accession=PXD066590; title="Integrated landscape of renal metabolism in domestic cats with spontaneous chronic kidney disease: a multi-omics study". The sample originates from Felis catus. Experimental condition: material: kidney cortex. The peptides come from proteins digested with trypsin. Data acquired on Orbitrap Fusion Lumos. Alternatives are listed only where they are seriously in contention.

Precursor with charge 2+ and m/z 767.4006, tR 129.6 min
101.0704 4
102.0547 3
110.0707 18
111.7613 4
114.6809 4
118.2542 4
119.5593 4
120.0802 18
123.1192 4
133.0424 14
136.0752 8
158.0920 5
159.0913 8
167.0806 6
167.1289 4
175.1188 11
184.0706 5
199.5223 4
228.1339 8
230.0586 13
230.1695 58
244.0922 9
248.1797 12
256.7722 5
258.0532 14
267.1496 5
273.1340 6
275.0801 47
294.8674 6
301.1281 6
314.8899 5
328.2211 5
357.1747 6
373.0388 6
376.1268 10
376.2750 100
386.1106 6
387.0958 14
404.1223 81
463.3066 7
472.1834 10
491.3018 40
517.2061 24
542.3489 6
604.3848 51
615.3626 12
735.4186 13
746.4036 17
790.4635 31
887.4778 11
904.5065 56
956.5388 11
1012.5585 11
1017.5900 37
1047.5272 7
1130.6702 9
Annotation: y1 +K(tmt) at 376.2750, y2 +D at 491.3018, y3 +L at 604.3848, y4 +W at 790.4635, y5 +N at 904.5065, y6 +I at 1017.5900, y7 +I at 1130.6702, b2 +C(cam)N at 275.0801, b3 +E at 404.1223, b4 +I at 517.2061, y5-NH3 at 887.4778, b2-NH3 at 258.0532, b3-H2O at 386.1106, b3-NH3 at 387.0958, a1 at 133.0424, a3 at 376.1268, internal IN at 228.1339, internal NE at 244.0922, internal NW-CO at 273.1340, internal NW at 301.1281, internal NEI at 357.1747, immonium E at 102.0547, immonium W at 159.0913, intact tag at 230.1695
What it could be:
1. C(cam)NEIINWLDK(tmt) (firm)
Modified residues: carbamidomethylation on C1 and a TMT 6/10/11-plex tag on K10
Molecular formula: C65[13C]4H109N16[15N]O20S
Theoretical neutral mass: 1532.7860 Da
Error: +0.4 ppm
Matched intensity: 72%
Bonds covered: 8 of 9
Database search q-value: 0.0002
Precursor neutral mass: 1532.787 Da